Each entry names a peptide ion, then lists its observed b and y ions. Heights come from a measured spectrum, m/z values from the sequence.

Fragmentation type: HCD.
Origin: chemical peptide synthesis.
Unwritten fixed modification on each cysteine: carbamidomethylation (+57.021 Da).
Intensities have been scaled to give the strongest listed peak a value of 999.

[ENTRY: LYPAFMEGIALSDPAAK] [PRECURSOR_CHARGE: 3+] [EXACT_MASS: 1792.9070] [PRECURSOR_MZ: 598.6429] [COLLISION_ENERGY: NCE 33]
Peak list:
[145.097,82] "y3²⁺"; [147.113,480] "y1"; [218.150,104] "y2"; [277.155,135] "b2"; [386.240,999] "y4"; [445.245,136] "b4"; [588.299,489] "y6"; [701.383,335] "y7";
[772.420,503] "y8"; [942.525,132] "y10"

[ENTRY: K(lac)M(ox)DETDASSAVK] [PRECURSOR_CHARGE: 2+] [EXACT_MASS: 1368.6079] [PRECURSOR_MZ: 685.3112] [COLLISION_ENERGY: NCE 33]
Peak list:
[147.113,454] "y1"; [246.181,195] "y2"; [317.218,109] "y3"; [348.159,296] "b2"; [404.250,170] "y4"; [440.174,40] "b7²⁺"; [463.186,123] "b3"; [491.282,111] "y5";
[562.320,200] "y6"; [592.228,96] "b4"; [677.346,127] "y7"; [778.394,371] "y8"; [808.303,144] "b6"; [907.437,260] "y9"; [1022.464,999] "y10"; [1169.499,391] "y11"

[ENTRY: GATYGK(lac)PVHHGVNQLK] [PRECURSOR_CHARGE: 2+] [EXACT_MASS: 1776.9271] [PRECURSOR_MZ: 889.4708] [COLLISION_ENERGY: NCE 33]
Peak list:
[147.113,45] "y1"; [230.114,239] "b3"; [260.197,78] "y2"; [450.198,94] "b5"; [466.757,49] "y8²⁺"; [502.298,79] "y4"; [564.817,114] "y10²⁺"; [650.314,61] "b6";
[658.388,311] "y6"; [664.875,112] "y11²⁺"; [695.847,86] "b13²⁺"; [759.876,104] "b14²⁺"; [774.918,141] "y13²⁺"; [795.447,273] "y7"; [816.418,48] "b15²⁺"; [825.442,76] "y14²⁺";
[932.506,209] "y8"; [983.495,131] "b9"; [1031.574,38] "y9"; [1120.553,55] "b10"; [1128.627,999] "y10"; [1177.575,42] "b11"; [1276.643,35] "b12"; [1328.743,48] "y11";
[1385.765,180] "y12"; [1390.686,62] "b13"; [1548.828,37] "y13"

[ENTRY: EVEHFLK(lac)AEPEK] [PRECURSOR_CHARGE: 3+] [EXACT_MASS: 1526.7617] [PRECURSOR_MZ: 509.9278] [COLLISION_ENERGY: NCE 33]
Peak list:
[147.113,267] "y1"; [187.108,31] "y3²⁺"; [229.118,40] "b2"; [276.155,98] "y2"; [373.208,999] "y3"; [387.206,47] "y6²⁺"; [495.220,28] "b4"; [502.251,97] "y4";
[573.288,462] "y5"; [585.811,63] "y9²⁺"; [642.288,58] "b5"; [650.333,25] "y10²⁺"; [699.867,13] "y11²⁺"; [755.372,189] "b6"; [773.404,252] "y6"; [886.488,71] "y7";
[955.488,19] "b7"; [1026.526,21] "b8"; [1033.556,86] "y8"

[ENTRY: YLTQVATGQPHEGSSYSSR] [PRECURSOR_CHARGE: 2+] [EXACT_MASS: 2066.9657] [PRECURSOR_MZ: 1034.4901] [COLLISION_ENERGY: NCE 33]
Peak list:
[175.119,69] "y1"; [277.155,250] "b2"; [378.202,71] "b3"; [506.261,81] "b4"; [553.747,106] "y10²⁺"; [599.278,45] "y5"; [686.310,65] "y6"; [743.332,259] "y7";
[872.374,175] "y8"; [896.416,76] "y17²⁺"; [1009.433,113] "y9"; [1106.486,999] "y10"; [1291.566,285] "y12"; [1392.614,276] "y13"; [1463.651,405] "y14"; [1562.719,150] "y15"